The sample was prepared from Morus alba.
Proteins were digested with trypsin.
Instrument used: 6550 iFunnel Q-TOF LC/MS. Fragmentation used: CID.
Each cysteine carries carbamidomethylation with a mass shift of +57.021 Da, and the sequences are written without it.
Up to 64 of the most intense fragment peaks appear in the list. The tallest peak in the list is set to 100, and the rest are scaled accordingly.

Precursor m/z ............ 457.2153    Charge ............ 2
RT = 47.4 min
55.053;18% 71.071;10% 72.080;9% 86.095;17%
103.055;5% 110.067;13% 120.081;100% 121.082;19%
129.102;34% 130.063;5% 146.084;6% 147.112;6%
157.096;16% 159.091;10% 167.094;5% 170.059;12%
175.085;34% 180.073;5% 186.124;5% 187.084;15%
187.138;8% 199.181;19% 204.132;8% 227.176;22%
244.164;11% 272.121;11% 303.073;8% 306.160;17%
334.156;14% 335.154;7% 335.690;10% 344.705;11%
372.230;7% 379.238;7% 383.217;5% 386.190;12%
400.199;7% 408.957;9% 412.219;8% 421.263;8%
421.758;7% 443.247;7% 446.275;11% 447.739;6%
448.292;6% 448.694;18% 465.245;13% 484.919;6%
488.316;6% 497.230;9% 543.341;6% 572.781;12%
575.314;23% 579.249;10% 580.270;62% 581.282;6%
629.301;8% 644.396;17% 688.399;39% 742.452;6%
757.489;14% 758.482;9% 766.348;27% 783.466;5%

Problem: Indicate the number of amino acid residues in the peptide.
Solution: 7 amino acid residues.

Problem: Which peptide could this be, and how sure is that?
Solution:
1. FWDNFGK (99%)

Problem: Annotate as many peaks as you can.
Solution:
F immonium: 120.081
F immonium iso1: 121.082
y1-H2O: 129.102
y1: 147.112
W immonium: 159.091
y2-H2O: 186.124
y2: 204.132
a2: 306.160
b2: 334.156
precursor-NH3 2+: 448.694
y4: 465.245
y5: 580.270
y6: 766.348

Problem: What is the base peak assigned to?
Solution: Ion: F immonium. m/z: 120.081. Corresponds to the immonium ion of phenylalanine.

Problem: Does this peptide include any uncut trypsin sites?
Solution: There are none.